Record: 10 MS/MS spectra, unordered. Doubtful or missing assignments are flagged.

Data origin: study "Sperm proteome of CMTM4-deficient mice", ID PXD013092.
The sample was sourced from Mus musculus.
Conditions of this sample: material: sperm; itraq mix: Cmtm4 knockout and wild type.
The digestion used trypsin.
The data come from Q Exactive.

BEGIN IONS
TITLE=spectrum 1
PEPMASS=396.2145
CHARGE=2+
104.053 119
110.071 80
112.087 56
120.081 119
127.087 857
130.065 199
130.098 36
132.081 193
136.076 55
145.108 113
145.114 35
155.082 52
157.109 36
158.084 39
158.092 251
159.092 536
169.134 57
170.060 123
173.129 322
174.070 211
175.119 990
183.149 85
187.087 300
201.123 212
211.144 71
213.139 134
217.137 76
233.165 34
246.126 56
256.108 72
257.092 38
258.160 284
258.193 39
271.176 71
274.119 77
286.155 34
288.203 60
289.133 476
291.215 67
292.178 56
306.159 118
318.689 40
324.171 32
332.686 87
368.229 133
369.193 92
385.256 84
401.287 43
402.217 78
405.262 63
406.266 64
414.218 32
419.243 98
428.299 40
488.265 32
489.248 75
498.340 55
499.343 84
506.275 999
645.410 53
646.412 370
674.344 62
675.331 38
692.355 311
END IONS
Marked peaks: nothing assigned
Suggested sequence: unassigned

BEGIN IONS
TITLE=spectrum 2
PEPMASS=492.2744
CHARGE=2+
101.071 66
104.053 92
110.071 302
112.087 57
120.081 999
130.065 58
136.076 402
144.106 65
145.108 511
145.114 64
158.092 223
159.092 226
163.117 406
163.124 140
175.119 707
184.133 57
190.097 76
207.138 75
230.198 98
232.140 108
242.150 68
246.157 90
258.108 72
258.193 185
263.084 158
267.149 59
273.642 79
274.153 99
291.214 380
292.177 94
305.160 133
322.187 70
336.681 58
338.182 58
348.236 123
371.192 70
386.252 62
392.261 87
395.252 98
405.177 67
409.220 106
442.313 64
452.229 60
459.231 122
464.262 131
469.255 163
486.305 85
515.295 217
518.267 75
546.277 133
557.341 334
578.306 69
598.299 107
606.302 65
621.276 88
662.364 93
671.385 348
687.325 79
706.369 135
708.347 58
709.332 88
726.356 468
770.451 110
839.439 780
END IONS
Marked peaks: nothing assigned
Suggested sequence: no reliable match

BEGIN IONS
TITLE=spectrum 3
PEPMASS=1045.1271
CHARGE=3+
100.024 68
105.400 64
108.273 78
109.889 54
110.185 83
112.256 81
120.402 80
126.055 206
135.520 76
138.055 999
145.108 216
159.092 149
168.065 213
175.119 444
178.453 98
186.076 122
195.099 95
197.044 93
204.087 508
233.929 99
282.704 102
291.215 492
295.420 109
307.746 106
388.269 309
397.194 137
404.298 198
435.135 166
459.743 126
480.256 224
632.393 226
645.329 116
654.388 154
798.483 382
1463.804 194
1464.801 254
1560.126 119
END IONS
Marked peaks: nothing assigned
Suggested sequence: unknown

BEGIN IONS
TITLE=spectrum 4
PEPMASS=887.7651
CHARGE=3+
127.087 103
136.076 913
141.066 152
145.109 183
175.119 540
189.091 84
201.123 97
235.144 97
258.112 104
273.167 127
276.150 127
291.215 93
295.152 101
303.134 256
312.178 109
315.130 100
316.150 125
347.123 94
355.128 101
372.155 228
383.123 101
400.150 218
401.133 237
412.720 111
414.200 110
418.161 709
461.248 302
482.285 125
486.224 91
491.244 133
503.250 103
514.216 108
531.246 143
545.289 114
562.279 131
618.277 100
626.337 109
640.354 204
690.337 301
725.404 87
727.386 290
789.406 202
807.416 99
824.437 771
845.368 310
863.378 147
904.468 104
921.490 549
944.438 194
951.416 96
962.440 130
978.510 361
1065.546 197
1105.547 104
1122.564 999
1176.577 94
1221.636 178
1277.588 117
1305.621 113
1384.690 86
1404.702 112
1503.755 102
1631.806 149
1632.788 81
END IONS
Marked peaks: nothing assigned
Suggested sequence: unknown

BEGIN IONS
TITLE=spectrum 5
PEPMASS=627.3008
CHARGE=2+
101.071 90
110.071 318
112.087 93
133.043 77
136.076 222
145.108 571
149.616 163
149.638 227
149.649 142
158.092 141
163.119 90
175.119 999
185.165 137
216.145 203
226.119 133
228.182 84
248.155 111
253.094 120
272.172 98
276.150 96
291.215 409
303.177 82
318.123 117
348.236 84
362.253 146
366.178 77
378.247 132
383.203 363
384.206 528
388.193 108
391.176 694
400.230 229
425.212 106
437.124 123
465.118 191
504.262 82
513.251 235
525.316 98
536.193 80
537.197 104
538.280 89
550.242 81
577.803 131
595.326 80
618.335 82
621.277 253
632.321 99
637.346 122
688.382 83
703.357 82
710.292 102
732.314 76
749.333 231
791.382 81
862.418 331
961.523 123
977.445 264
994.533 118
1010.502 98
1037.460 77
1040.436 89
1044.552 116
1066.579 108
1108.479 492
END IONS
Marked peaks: nothing assigned
Suggested sequence: unassigned

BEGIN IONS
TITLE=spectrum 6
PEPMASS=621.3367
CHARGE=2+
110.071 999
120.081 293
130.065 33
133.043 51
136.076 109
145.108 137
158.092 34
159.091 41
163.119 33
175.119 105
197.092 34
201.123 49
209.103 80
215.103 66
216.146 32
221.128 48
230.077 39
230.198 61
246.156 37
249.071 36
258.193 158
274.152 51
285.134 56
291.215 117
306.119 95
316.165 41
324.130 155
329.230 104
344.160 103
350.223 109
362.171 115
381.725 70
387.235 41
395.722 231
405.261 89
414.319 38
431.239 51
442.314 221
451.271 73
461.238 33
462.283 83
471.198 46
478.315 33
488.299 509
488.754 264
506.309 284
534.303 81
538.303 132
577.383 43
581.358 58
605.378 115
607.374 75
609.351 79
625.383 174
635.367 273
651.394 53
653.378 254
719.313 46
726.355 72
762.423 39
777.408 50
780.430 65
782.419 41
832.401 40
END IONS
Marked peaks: nothing assigned
Suggested sequence: unknown

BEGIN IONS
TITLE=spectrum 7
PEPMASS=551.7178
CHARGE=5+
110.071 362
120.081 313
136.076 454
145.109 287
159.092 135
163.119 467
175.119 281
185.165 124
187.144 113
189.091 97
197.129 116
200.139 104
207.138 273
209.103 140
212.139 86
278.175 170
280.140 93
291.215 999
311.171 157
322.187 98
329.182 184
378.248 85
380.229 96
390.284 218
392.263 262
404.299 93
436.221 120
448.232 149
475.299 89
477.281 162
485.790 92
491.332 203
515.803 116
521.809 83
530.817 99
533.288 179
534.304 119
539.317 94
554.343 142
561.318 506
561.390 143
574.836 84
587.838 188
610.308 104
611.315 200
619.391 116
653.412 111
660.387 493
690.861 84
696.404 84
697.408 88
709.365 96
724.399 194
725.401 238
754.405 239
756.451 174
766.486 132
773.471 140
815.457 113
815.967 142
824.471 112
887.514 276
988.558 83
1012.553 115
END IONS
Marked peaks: nothing assigned
Suggested sequence: not identified

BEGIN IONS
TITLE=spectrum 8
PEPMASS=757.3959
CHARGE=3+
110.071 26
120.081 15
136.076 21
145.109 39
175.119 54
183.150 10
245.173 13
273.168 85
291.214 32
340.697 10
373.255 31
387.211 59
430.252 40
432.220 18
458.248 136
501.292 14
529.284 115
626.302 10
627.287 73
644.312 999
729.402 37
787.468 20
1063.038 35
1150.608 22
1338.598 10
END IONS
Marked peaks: nothing assigned
Suggested sequence: unidentified

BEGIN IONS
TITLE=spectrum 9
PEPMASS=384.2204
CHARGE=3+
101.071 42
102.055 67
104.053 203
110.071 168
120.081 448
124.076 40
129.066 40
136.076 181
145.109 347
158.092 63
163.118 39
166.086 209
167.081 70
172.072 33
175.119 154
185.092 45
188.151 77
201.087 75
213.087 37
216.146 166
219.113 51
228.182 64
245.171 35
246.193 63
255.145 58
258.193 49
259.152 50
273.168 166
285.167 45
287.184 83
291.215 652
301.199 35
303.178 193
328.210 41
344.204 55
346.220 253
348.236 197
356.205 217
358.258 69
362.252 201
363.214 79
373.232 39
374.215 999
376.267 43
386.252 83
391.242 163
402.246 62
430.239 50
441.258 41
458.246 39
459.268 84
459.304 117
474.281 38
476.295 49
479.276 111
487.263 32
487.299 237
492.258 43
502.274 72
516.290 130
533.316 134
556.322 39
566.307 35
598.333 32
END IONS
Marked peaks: nothing assigned
Suggested sequence: no confident match

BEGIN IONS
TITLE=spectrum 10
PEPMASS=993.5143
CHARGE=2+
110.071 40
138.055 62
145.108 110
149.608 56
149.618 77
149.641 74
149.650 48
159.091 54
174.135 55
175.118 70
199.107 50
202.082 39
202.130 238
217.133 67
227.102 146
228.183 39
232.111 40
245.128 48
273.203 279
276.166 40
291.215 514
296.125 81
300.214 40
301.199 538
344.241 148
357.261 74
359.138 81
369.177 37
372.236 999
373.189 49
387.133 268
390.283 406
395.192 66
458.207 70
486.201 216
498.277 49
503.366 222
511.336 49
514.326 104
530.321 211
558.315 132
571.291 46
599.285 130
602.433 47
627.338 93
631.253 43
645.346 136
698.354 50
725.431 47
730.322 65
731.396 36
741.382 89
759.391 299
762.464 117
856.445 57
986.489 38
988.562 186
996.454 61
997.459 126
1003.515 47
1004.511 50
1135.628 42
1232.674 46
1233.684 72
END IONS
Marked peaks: nothing assigned
Suggested sequence: unknown